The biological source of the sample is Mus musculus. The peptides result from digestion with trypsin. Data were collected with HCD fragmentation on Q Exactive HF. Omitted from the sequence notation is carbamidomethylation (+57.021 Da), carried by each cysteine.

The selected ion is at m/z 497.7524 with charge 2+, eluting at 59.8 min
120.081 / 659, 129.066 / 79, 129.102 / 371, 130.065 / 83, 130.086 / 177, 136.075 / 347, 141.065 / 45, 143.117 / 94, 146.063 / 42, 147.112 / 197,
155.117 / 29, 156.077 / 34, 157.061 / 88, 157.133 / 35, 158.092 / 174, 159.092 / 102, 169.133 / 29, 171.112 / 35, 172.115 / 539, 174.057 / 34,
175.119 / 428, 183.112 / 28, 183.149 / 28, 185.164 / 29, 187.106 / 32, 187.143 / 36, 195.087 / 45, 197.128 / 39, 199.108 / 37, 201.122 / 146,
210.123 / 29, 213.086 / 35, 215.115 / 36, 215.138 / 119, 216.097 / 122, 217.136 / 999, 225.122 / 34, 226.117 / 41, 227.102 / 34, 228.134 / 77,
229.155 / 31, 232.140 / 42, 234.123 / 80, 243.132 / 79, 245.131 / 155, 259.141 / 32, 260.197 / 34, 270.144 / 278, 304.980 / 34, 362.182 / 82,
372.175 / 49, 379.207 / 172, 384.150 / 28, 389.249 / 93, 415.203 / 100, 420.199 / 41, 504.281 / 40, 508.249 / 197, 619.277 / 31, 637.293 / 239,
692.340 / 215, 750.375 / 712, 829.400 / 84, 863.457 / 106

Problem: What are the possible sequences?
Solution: MILEEFGR
Est. probability: 99%

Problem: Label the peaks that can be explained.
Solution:
175.119: y1
232.140: y2
379.207: y3
508.249: y4
637.293: y5
750.375: y6
863.457: y7
245.131: b2
158.092: y1-NH3
215.115: y2-NH3
362.182: y3-NH3
619.277: y5-H2O
217.136: a2
215.138: internal LE-CO
225.122: internal LE-H2O
243.132: internal LE
372.175: internal LEE
120.081: immonium F

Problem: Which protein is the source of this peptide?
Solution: Protein lin-54 homolog (Lin54, Q571G4), residues 721 to 728 (shared; other genes: 1).

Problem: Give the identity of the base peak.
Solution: That peak, m/z 217.136, is a2: the first 2 residues (MI), charge 1+, minus CO.

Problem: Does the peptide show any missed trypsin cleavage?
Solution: None.